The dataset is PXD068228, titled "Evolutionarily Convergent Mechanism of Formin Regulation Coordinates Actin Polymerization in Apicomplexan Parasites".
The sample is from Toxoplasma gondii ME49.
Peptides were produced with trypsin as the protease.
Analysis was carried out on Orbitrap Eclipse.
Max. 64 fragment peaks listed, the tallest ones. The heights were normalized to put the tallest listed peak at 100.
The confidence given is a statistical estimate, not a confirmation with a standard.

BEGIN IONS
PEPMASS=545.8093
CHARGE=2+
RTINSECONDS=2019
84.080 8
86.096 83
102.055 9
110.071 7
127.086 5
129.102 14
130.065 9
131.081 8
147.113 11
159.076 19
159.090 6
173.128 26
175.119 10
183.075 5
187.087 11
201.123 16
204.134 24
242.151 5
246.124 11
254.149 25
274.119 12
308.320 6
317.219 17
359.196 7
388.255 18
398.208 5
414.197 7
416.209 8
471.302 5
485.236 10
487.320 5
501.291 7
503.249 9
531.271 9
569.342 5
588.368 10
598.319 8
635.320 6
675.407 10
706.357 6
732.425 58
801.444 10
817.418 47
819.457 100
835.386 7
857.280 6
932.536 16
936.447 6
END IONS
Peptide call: ASLSGSTVAIGK (prob. 0.99)
Mods: none | Molecular formula: C46H83N13O17 | Backbone bonds with an ion: 10 of 11 | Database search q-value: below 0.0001 | Observed mass: 1089.604 Da | Stretches of unproven order: A1-S2
Explained peaks:
  819.457 y9
  86.096 Imm-L/I
  732.425 y8
  173.128 internal SL-CO
  254.149 b3-H2O
  204.134 y2
  159.076 b2
  388.255 y4
  317.219 y3
  201.123 internal SL
  932.536 y10
  129.102 y1-H2O
  147.113 y1
  801.444 y9-H2O
  675.407 y7
  588.368 y6
  485.236 b6-H2O
  503.249 b6
  416.209 b5
  131.081 a2
  84.080 Imm-K-NH3
  359.196 b4
  501.291 y11-H2O(2+)
  487.320 y5
  242.151 internal AIG
  398.208 b5-H2O